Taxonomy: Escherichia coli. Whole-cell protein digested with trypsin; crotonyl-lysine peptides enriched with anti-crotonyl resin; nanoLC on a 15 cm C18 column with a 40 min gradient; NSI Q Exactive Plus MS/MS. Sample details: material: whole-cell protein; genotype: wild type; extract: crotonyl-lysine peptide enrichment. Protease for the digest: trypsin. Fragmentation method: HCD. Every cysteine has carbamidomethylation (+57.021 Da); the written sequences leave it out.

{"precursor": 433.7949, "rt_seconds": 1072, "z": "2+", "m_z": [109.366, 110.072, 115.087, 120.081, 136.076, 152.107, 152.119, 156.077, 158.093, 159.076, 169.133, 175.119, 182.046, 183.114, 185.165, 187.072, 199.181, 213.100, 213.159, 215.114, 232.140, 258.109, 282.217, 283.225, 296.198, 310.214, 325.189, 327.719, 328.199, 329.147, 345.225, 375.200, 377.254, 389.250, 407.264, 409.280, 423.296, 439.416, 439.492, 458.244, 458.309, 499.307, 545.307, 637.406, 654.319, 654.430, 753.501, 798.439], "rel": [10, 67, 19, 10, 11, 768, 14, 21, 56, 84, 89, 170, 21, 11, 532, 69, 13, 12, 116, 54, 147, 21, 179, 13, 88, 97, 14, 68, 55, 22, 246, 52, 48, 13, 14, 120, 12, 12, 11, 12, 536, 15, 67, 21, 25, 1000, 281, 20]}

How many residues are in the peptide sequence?
Peptide length = 7 residues.

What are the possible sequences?
IVK(+68.03)IIGR (prob. 99%)

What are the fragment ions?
[(175.119, "y1"), (232.140, "y2"), (345.225, "y3"), (458.309, "y4"), (654.430, "y5"), (327.719, "y5++"), (753.501, "y6"), (377.254, "y6++"), (213.159, "b2"), (409.280, "b3"), (158.093, "y1-NH3"), (215.114, "y2-NH3"), (328.199, "y3-NH3"), (637.406, "y5-NH3"), (185.165, "a2"), (282.217, "internal K(+68.03)I-CO"), (296.198, "internal VK(+68.03)"), (310.214, "internal K(+68.03)I"), (423.296, "internal K(+68.03)II")]

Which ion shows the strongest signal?
The signal at m/z 654.430 corresponds to y5, namely the last 5 residues (KIIGR), charge 1+.

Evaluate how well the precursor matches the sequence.
+0.4 ppm, based on a calculated m/z of 433.7947.